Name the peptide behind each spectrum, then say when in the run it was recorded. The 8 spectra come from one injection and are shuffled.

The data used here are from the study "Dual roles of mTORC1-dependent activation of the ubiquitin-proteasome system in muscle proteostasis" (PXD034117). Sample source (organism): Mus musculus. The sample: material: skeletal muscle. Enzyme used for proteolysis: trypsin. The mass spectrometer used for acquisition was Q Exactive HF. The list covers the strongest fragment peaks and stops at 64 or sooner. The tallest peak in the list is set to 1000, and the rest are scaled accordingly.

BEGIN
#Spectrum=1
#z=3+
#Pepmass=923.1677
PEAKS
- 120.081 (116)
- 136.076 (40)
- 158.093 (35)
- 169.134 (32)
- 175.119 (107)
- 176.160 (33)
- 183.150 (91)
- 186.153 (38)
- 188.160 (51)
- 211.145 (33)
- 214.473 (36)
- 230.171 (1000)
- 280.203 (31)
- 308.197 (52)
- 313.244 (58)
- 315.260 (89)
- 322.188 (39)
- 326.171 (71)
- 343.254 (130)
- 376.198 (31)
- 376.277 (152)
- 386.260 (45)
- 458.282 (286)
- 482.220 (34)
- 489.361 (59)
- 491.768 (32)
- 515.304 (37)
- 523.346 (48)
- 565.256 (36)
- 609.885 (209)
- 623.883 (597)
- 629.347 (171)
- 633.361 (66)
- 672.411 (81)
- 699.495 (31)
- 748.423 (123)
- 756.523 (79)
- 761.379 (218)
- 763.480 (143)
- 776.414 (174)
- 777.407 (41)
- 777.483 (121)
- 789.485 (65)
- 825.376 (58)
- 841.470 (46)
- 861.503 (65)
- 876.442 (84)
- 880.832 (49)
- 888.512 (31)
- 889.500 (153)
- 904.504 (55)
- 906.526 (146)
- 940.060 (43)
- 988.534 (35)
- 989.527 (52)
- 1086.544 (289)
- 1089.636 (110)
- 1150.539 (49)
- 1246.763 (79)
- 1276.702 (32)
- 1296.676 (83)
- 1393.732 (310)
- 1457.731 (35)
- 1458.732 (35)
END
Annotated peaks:
ion	m/z
y1	175.119
y2	322.188
y3	482.220
b1	343.254
b2	458.282
b3	515.304
b4	629.347
b5	776.414
b6	889.500
b7	1246.763
b7^2	623.883
b8^2	672.411
b10^2	777.483
b13^2	940.060
y1-NH3	158.093
y4-CH4SO	565.256
y6-CH4SO	825.376
y9-CH4SO	1150.539
y12-CH4SO	1457.731
a1	315.260
a5	748.423
a6	861.503
int PPI	308.197
int PLD	326.171
int PPIPLD	633.361
imm(F)	120.081
tag ion	230.171
y12-CH4SO+i	1458.732
Best candidate: (+229.16)-LDGNFLK(+229.16)PPIPLDLM(+15.99)M(+15.99)C(+57.02)FR 99%
RT: 89.4 min

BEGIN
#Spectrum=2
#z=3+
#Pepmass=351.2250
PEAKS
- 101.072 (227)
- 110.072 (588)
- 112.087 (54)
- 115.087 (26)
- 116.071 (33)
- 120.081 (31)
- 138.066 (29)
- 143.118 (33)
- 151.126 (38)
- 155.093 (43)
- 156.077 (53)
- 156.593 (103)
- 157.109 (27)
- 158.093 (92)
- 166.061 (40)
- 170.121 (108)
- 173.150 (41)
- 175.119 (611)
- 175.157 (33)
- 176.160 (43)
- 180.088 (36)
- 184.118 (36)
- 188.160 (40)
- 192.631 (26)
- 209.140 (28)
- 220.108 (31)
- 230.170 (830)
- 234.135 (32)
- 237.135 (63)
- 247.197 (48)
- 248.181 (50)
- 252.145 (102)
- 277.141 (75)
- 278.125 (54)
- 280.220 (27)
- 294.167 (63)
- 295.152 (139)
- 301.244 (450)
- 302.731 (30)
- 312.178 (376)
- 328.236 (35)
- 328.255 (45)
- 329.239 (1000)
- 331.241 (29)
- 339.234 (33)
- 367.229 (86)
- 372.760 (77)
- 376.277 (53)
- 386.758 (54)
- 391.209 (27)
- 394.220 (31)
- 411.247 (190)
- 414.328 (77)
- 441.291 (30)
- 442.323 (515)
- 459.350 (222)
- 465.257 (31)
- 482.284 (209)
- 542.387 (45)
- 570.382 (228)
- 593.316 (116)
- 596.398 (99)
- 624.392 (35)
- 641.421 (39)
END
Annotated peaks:
ion	m/z
y1	175.119
y2	312.178
y2^2	156.593
y3	411.247
y4	482.284
b1	329.239
b2	442.323
b3	570.382
b4	641.421
y1-H2O	157.109
y1-NH3	158.093
y2-H2O	294.167
y2-NH3	295.152
y3-NH3	394.220
y4-NH3	465.257
y5-NH3	593.316
b4-NH3	624.392
a1	301.244
a2	414.328
a3	542.387
int VH-CO	209.140
int VH	237.135
imm(Q)	101.072
imm(H)	110.072
imm(R-NH3)	112.087
tag ion	230.170
Best candidate: (+229.16)-VLQAVHR 99%
RT: 28.9 min

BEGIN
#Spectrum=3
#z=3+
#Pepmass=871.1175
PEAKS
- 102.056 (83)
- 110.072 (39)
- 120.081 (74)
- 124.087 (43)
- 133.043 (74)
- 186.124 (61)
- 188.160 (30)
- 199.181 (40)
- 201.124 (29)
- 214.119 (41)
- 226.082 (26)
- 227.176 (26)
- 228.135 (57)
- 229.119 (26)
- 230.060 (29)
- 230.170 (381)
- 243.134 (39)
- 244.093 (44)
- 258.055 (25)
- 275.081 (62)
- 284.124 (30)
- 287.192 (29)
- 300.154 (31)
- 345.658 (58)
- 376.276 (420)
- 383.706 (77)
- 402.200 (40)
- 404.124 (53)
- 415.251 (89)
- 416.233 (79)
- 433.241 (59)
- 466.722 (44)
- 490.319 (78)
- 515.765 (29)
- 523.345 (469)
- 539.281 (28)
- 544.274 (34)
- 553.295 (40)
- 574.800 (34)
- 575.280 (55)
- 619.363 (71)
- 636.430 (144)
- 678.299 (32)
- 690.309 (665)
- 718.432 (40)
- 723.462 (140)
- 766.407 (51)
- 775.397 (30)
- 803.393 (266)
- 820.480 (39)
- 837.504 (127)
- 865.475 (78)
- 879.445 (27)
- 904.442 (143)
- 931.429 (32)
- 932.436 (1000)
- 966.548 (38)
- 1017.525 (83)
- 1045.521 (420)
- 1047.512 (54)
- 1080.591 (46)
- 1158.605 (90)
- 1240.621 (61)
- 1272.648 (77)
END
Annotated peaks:
ion	m/z
y1	376.276
y2	523.345
y3	636.430
y4	723.462
y5	837.504
y6	966.548
y7	1080.591
y8	1240.621
b1	287.192
b2	415.251
b3	575.280
b4	690.309
b5	803.393
b6	932.436
b7	1045.521
b8	1158.605
b9	1272.648
y5-NH3	820.480
y11-NH3^2	775.397
a6	904.442
a7	1017.525
int NV-CO	186.124
int LI-CO	199.181
int SL	201.124
int NV	214.119
int NE-H2O	226.082
int LI	227.176
int IN	228.135
int DL	229.119
int LE	243.134
int NE	244.093
int C(+57.02)N	275.081
int QC(+57.02)D	404.124
imm(E)	102.056
imm(F)	120.081
imm(C(cam))	133.043
tag ion	230.170
Best candidate: (+229.16)-GQC(+57.02)DLELINVC(+57.02)NENSLFK(+229.16) 99%
RT: 79.3 min

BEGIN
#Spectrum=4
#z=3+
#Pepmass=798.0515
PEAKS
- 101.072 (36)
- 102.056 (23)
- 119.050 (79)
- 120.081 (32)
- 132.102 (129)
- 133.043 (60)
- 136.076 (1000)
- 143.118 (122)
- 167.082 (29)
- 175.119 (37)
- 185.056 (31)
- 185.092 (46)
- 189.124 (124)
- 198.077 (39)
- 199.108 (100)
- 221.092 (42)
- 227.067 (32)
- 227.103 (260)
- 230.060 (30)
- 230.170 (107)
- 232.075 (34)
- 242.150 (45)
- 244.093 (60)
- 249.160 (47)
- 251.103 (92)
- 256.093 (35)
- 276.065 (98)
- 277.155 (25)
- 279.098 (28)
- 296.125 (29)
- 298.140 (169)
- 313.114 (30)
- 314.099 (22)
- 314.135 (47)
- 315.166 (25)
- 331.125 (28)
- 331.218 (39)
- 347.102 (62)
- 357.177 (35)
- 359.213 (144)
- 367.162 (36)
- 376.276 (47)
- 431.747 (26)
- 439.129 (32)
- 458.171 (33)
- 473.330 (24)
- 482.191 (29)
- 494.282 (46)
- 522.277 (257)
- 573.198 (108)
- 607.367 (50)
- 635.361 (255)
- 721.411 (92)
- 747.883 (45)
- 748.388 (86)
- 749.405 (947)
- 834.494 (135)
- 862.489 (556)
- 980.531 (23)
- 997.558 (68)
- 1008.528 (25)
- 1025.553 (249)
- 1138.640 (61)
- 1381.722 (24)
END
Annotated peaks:
ion	m/z
y1	132.102
y2	189.124
b1	359.213
b2	522.277
b3	635.361
b4	749.405
b5	862.489
b6	1025.553
b7	1138.640
b9	1381.722
b6-NH3	1008.528
a1	331.218
a2	494.282
a3	607.367
a4	721.411
a5	834.494
a6	997.558
int SP-H2O	167.082
int SP	185.092
int PE-CO	199.108
int YG	221.092
int PE	227.103
int AC(+57.02)	232.075
int LQ	242.150
int QD	244.093
int YL-CO	249.160
int DY-CO	251.103
int C(+57.02)D	276.065
int YL	277.155
int DY	279.098
int SPE-H2O	296.125
int PEA	298.140
int QDS-H2O	313.114
int SPE	314.135
int QDS	331.125
int AC(+57.02)D	347.102
int LQD	357.177
int C(+57.02)DY	439.129
int PEAC(+57.02)	458.171
int PEAC(+57.02)D	573.198
imm(Q)	101.072
imm(E)	102.056
imm(C(cam))	133.043
imm(Y)	136.076
tag ion	230.170
Best candidate: (+229.16)-EYLNLYLQDSPEAC(+57.02)DYGL 99%
RT: 88.1 min

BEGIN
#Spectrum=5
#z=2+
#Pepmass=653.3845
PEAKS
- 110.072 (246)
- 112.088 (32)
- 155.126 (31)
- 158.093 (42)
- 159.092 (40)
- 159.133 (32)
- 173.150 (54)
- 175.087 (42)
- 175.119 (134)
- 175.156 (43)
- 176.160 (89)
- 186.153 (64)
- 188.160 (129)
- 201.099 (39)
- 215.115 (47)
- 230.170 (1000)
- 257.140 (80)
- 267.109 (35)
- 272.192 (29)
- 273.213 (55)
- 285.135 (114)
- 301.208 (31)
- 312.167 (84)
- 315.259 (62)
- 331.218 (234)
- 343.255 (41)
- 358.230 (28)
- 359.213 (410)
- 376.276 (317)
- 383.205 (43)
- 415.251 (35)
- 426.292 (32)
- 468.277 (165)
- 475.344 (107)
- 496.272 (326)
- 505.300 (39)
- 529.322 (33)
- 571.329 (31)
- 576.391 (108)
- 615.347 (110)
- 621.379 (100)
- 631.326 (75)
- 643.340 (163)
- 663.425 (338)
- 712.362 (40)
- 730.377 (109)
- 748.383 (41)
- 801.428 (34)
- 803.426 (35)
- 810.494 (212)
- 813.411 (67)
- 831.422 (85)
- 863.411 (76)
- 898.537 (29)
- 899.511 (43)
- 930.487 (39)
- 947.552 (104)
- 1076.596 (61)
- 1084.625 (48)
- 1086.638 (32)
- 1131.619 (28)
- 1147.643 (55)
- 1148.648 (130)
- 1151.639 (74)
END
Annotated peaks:
ion	m/z
y1	376.276
y2	475.344
y3	576.391
y4	663.425
y5	810.494
y6	947.552
b1	359.213
b2	496.272
b3	643.340
b4	730.377
b5	831.422
b6	930.487
b4-H2O	712.362
b5-H2O	813.411
a1	331.218
a2	468.277
a3	615.347
a5	803.426
int HF-CO	257.140
int HF	285.135
imm(H)	110.072
tag ion	230.170
Best candidate: (+229.16)-EHFSTVK(+229.16) 99%
RT: 25.4 min

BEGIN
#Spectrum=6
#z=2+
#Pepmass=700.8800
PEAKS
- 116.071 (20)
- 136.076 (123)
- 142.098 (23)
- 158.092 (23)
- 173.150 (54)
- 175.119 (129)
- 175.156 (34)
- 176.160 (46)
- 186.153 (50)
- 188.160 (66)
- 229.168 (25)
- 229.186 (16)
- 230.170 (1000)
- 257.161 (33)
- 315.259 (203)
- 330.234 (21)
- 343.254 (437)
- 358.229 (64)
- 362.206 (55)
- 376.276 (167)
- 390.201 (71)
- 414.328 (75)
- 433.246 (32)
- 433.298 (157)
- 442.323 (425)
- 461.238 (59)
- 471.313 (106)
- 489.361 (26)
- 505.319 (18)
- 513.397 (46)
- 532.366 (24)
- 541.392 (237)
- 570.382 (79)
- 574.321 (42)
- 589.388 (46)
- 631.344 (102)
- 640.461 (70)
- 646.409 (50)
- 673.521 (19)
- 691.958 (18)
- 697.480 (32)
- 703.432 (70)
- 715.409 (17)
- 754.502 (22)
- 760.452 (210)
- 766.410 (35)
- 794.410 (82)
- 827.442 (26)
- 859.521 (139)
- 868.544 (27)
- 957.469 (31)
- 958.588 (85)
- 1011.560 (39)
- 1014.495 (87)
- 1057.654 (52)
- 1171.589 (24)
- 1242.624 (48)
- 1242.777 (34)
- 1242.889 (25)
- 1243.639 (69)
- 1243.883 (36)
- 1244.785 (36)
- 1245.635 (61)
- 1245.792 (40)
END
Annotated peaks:
ion	m/z
y1	175.119
y7	827.442
y9	1011.560
b1	390.201
b2	461.238
b3	574.321
b4	631.344
b5	794.410
b6	957.469
b7	1014.495
y1-NH3	158.092
y2-NH3	257.161
a1	362.206
a2	433.246
a5	766.410
imm(Y)	136.076
tag ion	230.170
Best candidate: (+229.16)-C(+57.02)ALGYYGIVR 90%
RT: 52.7 min

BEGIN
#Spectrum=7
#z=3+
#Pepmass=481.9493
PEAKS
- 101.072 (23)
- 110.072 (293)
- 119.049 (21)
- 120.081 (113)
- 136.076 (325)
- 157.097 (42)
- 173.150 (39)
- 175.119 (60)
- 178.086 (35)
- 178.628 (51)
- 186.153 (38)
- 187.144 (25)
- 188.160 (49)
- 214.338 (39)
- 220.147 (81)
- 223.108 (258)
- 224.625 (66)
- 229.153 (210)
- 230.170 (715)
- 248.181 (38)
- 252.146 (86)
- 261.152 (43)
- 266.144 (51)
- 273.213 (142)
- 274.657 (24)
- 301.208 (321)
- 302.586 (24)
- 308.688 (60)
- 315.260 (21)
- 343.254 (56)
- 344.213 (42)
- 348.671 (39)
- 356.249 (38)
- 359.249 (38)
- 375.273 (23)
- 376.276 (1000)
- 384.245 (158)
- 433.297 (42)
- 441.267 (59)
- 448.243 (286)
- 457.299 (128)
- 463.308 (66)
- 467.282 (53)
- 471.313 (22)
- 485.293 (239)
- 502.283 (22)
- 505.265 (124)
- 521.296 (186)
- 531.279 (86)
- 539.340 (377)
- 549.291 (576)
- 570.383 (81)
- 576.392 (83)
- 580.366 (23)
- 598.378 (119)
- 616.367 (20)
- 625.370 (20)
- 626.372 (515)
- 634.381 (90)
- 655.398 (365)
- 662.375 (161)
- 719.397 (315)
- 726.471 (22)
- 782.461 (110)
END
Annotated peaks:
ion	m/z
y1	376.276
y2	539.340
y3	626.372
y5	782.461
b1	301.208
b2	448.243
b3	549.291
b4	662.375
b5	719.397
y1-NH3	359.249
b2-CH4SO	384.245
b3-CH4SO	485.293
b3-H2O	531.279
b4-CH4SO	598.378
b5-CH4SO	655.398
a1	273.213
a3	521.296
a4	634.381
int GV	157.097
imm(Y)	136.076
tag ion	230.170
Best candidate: (+229.16)-AM(+15.99)TLGVSYK(+229.16) 99%
RT: 40.8 min

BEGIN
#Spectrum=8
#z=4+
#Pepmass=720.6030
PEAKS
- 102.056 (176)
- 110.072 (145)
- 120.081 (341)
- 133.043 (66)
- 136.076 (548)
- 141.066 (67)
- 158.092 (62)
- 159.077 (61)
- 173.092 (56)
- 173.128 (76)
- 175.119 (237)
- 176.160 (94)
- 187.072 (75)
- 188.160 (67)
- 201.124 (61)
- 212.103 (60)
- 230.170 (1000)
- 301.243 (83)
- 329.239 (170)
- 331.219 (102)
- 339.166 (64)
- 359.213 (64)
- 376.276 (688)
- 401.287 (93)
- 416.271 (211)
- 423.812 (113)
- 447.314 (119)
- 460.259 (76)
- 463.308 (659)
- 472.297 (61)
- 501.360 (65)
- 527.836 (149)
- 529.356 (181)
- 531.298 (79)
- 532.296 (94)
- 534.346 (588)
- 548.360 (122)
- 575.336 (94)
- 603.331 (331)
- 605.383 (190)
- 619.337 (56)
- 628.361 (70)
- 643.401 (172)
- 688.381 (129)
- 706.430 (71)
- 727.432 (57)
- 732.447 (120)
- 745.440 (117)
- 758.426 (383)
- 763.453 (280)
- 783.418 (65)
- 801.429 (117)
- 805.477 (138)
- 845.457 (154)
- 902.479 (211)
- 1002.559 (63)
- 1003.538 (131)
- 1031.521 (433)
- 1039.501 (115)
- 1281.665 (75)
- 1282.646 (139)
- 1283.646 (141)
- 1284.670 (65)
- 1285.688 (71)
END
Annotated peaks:
ion	m/z
y1	376.276
y2	463.308
y3	534.346
y4	605.383
y5	706.430
y6	763.453
b1	329.239
b2	416.271
b3	529.356
b4	643.401
b5	758.426
b6	845.457
b7	902.479
b8	1031.521
y6-H2O	745.440
a1	301.243
a3	501.360
int GT-H2O	141.066
int GT	159.077
int TA	173.092
int SI-CO	173.128
int GE	187.072
int SI	201.124
imm(E)	102.056
imm(C(cam))	133.043
imm(Y)	136.076
tag ion	230.170
Best candidate: (+229.16)-VSINDSGEYTC(+57.02)M(+15.99)AENSIGTAASK(+229.16) 99%
Probable co-eluting peptide: (+229.16)-STGGAPTFNVTVTM(+15.99)TAK(+229.16) [z=3] - y2 447.314, b4 532.296, y3 548.360, b5 603.331, b7 801.429
RT: 54.9 min